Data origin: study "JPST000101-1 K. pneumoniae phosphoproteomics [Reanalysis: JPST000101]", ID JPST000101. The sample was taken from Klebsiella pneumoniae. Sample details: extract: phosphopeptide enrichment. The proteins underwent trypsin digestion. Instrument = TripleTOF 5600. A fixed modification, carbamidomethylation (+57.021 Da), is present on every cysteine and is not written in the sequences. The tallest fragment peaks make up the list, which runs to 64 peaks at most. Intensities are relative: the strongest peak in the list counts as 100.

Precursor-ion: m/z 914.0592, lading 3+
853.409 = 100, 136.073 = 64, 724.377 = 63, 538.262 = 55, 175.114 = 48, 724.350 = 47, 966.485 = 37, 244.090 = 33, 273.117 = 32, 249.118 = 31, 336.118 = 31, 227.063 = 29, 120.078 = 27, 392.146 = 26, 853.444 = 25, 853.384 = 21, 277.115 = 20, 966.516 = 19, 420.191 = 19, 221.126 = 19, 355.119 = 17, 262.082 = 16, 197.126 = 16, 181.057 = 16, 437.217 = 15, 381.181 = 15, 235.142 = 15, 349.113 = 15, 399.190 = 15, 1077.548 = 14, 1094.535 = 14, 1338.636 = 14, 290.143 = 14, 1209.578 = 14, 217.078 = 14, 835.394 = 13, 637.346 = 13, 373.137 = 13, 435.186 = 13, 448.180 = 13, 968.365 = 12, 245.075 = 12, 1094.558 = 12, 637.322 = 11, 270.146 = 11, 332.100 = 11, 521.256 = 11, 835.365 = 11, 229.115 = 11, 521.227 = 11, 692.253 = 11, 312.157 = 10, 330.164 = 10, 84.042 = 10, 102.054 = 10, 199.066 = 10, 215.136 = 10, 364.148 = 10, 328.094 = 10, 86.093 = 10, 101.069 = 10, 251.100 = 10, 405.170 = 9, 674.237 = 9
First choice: FEDESM(+15.99)NVGDYVEDQIESVTFDR
Probability: 99%
Modified residues: oxidation on M6
Molecular formula: C116H170N28O47S
Calculated mass: 2739.1494 Da
Precursor mass error: +2.3 ppm
Matched intensity: 51%
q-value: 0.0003
Residues the ladder does not order: F1-E2, E4-V8, G9-V12, D22-R23
Peaks accounted for: y2+ (290.14); y3+ (437.22); y4+ (538.26); y5+ (637.32); y6+ (724.35); y7+ (853.41); y8+ (966.49); y9+ (1094.56); y10+ (1209.58); y11+ (1338.64); b2+ (277.12); b3+ (392.15); b8+ (968.37); y2-NH3+ (273.12); y3-NH3+ (420.19); y4-NH3+ (521.23); y7-H2O+ (835.39); a3+ (364.15); internal-ED (245.08); internal-IES-H2O (312.16); internal-IES (330.16); internal-GDY (336.12); internal-EDQ (373.14); internal-VGDY (435.19); imm(Q) (101.07); imm(E) (102.05); imm(F) (120.08); imm(Y) (136.07)